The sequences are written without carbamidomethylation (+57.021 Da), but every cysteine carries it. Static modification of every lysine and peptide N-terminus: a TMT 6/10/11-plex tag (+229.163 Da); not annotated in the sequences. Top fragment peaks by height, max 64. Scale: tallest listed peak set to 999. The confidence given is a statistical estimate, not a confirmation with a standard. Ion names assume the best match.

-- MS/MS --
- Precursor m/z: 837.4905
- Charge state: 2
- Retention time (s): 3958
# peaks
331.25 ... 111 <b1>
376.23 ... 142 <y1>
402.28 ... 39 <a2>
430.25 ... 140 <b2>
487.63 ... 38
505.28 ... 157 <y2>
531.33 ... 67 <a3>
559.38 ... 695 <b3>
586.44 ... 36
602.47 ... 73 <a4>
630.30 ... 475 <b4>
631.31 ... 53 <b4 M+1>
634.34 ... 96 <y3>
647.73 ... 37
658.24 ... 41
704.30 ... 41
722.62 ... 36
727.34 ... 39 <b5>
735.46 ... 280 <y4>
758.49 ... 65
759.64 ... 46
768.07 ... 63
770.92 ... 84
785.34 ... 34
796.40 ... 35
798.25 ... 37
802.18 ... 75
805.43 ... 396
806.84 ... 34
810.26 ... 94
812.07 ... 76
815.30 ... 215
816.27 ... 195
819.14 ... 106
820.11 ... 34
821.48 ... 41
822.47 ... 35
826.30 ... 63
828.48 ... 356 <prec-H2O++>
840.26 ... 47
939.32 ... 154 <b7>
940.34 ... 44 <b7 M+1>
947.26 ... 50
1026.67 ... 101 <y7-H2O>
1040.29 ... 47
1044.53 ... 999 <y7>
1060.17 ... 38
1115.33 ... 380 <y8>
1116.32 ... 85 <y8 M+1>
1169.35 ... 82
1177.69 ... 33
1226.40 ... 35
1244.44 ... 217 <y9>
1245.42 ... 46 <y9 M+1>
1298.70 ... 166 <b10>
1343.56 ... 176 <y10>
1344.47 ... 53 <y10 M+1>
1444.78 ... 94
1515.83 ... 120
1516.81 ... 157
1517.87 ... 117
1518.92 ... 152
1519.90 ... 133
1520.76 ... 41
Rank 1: TVEAPLVTEEK 0.99
Molecular formula: C69[13C]8H130N14[15N]2O24
Calculated monoisotopic mass: 1672.9653 Da
Precursor error: +0.7 ppm
Backbone bonds with an ion: 9 of 10
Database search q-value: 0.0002
Measured neutral mass: 1672.966 Da
Residues whose order the peaks leave open: L6-V7

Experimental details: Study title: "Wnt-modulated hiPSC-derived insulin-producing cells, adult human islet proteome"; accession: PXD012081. Sample from Homo sapiens. Conditions of this sample: run type: fraction series; material: hiPSC-derived pancreatic endocrine cells and adult pancreatic islets (mixed in TMT pool); extract: basic pH reversed-phase peptide fraction. Enzyme: trypsin. Recorded with CID fragmentation (instrument: Orbitrap Fusion). The fragment scans are low resolution (about ±0.5 m/z).